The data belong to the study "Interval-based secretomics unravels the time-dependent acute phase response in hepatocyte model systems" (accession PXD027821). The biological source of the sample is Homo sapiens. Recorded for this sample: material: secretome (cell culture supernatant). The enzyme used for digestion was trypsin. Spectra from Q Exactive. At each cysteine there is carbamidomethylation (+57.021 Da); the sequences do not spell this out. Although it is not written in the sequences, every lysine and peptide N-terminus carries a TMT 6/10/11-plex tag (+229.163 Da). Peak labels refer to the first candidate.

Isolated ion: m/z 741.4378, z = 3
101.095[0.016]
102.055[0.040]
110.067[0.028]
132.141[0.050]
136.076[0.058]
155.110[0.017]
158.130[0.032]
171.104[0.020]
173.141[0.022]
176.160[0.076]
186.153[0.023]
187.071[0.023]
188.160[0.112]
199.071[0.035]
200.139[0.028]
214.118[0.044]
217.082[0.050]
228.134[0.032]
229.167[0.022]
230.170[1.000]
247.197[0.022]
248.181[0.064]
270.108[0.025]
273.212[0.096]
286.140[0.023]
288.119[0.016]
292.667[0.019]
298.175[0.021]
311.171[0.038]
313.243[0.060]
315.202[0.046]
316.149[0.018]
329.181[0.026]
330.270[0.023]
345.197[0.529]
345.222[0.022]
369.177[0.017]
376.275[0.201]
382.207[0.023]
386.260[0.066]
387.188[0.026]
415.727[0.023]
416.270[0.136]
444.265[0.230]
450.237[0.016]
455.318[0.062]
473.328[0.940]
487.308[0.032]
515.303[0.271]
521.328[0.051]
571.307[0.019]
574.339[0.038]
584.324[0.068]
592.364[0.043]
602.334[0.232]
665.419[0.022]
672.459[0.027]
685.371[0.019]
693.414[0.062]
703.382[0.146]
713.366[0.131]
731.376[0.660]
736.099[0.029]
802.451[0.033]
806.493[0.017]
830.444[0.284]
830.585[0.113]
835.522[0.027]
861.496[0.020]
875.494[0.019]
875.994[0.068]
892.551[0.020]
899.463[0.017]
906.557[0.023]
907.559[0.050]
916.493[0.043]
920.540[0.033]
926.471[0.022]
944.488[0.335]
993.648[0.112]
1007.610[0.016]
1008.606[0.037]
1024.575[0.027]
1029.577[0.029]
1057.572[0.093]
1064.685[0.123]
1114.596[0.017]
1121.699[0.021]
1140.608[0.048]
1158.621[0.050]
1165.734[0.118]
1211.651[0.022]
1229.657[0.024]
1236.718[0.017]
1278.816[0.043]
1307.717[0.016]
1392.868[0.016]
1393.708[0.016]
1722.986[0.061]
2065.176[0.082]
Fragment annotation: y1+ = 376.275, y2+ = 473.328, y3+ = 830.585, y4+ = 993.648, y5+ = 1064.685, y6+ = 1165.734, y7+ = 1278.816, y8+ = 1392.868, b1+ = 345.197, b2+ = 444.265, b3+ = 515.303, b4+ = 602.334, b5+ = 731.376, b6+ = 830.444, b7+ = 944.488, b8+ = 1057.572, b9+ = 1158.621, b10+ = 1229.657, b12++ = 875.494, y2-H2O+ = 455.318, b4-H2O+ = 584.324, b5-H2O+ = 713.366, b7-H2O+ = 926.471, b9-H2O+ = 1140.608, b10-H2O+ = 1211.651, a2+ = 416.270, a3+ = 487.308, a4+ = 574.339, a5+ = 703.382, a6+ = 802.451, a7+ = 916.493, a8+ = 1029.577, SE-H2O internal = 199.071, NL-CO internal = 200.139, VN internal = 214.118, SE internal = 217.082, NL internal = 228.134, ASE-H2O internal = 270.108, ASE internal = 288.119, NLT-H2O internal = 311.171, SEV internal = 316.149, NLT internal = 329.181, VASE internal = 387.188, YK internal = 521.328, AYK internal = 592.364, TAYK internal = 693.414, immonium E = 102.055, immonium Y = 136.076, tag ion = 230.170
Shortlist: {"DVASEVNLTAYKPK": 0.99}
Modified residues: only the fixed ones
Chemical formula: C92[13C]12H171N20[15N]3O29
Precursor error: -0.5 ppm
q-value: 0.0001
Order not fixed by the main ion series: none